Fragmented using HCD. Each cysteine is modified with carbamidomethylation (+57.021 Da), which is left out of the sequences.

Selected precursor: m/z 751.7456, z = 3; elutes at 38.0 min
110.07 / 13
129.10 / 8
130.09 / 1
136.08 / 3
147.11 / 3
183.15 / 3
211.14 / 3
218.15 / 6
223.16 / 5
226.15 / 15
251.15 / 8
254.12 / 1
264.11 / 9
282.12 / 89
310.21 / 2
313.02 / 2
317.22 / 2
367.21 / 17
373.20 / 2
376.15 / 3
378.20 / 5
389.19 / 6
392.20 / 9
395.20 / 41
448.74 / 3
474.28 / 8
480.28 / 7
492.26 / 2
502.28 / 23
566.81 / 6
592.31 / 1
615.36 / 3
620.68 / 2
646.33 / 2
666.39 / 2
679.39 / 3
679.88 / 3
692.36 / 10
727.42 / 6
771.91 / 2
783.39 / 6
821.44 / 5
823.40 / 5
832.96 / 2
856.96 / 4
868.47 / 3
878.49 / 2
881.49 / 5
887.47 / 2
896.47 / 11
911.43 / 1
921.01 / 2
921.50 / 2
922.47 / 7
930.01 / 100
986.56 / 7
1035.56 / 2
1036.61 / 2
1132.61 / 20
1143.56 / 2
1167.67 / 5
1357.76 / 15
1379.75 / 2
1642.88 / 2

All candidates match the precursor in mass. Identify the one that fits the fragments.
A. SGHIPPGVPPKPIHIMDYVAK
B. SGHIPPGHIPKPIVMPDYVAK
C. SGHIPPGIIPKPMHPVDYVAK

SGHIPPGHIPKPIVMPDYVAK, option B.

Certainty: secure
Matched peaks: 110.07: H immonium, 129.10: y(1)-H2O, 130.09: y(1)-NH3, 136.08: Y immonium, 147.11: y(1), 183.15: int IP-CO, 211.14: int IP, 218.15: y(2), 223.16: int HI-CO, 226.15: int PK, 251.15: int HI, 254.12: a(3), 264.11: b(3)-H2O, 282.12: b(3), 310.21: int PIV, 317.22: y(3), 367.21: a(4), 376.15: int PDY, 389.19: int PPGH, 392.20: b(8)++, 395.20: b(4), 448.74: b(9)++, 480.28: y(4), 492.26: b(5), 502.28: int PPGHI, 566.81: y(10)++, 646.33: b(7), 679.39: y(12)++, 692.36: y(6), 783.39: b(8), 821.44: b(16)-NH3++, 823.40: y(7), 832.96: y(15)++, 868.47: a(9), 881.49: y(16)++, 887.47: b(17)++, 896.47: b(9), 921.01: y(17)-H2O++, 921.50: y(17)-NH3++, 922.47: y(8), 930.01: y(17)++, 986.56: y(18)++, 1035.56: y(9), 1132.61: y(10), 1357.76: y(12)